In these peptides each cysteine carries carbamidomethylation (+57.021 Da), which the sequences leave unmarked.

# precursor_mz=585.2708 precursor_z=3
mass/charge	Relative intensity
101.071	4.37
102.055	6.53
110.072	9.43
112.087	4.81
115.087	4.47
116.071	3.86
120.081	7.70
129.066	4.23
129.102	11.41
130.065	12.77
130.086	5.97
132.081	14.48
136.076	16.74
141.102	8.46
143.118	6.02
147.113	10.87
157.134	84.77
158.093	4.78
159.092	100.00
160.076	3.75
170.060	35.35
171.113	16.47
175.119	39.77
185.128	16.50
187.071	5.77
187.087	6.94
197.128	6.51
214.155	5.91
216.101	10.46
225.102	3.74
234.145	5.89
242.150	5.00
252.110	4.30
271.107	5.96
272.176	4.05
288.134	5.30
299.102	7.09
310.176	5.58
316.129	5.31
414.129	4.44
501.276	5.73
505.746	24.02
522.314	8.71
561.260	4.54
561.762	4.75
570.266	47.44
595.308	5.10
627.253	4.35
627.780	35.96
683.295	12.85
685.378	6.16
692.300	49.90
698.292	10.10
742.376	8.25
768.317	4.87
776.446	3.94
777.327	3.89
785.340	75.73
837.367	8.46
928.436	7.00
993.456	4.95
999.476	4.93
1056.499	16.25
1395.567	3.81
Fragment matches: 175.119 y1 +R, 627.253 y4 +CYE, 698.292 y5 +A, 505.746 y8^2 +GVR, 570.266 y9^2 +E, 627.780 y10^2 +D, 692.300 y11^2 +E, 785.340 y12^2 +W, 185.128 b2 +AL, 158.093 y1-17, 837.367 y6-17, 993.456 y8-17, 561.260 y9-18^2, 683.295 y11-18^2, 157.134 a2, 187.071 int. EG, 288.134 int. WE-28, 316.129 int. WE, 102.055 imm. E, 112.087 imm. R-17, 136.076 imm. Y, 159.092 imm. W, 561.762 y9-18^2 iso1
Candidate: ALWEDEGVRACYER
ID confidence: firm, 99%
Molecular formula: C75H112N22O25S; Monoisotopic mass: 1752.7890 Da; Bond coverage: 8 of 13

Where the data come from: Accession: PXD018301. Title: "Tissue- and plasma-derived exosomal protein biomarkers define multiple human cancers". Species listed for the study: Homo sapiens and Mus musculus. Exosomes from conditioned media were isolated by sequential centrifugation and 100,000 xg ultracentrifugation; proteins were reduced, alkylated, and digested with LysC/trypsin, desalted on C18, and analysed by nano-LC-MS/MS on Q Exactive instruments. Recorded for this sample: strain: Pan02 (pancreatic cancer cell line); material: exosomes from cell culture supernatant; extract: sequential ultracentrifugation, tryptic digest. The peptides result from digestion with trypsin. Frag. method: HCD.